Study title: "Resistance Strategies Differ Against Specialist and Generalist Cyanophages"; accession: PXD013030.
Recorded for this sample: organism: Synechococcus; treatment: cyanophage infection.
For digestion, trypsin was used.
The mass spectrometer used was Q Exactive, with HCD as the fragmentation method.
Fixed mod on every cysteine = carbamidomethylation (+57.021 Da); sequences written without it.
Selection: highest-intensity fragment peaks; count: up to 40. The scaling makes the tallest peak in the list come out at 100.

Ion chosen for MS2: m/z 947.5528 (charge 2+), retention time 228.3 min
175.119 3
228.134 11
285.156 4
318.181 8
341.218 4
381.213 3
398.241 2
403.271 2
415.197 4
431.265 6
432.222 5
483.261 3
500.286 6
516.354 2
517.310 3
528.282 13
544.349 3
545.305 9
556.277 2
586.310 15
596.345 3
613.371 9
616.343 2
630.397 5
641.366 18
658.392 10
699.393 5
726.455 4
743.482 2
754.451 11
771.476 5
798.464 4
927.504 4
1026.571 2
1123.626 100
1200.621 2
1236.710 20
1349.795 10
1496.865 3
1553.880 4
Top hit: LNLGFLLPVEVLPGAWR (98%)
Modified residues: none
Elemental formula: C92H144N22O21
Explained intensity: 87%
Residues whose order the peaks leave open: L1-N2, P13-W16
What each peak is: 175.119 (y1); 586.310 (y5); 699.393 (y6); 798.464 (y7); 927.504 (y8); 1026.571 (y9); 1123.626 (y10); 1236.710 (y11); 1349.795 (y12); 1496.865 (y13); 1553.880 (y14); 228.134 (b2); 341.218 (b3); 398.241 (b4); 545.305 (b5); 658.392 (b6); 771.476 (b7); 381.213 (b4-NH3); 528.282 (b5-NH3); 641.366 (b6-NH3); 754.451 (b7-NH3); 517.310 (a5); 630.397 (a6); 743.482 (a7); 285.156 (internal-NLG); 318.181 (internal-LGF); 431.265 (internal-LGFL); 432.222 (internal-NLGF)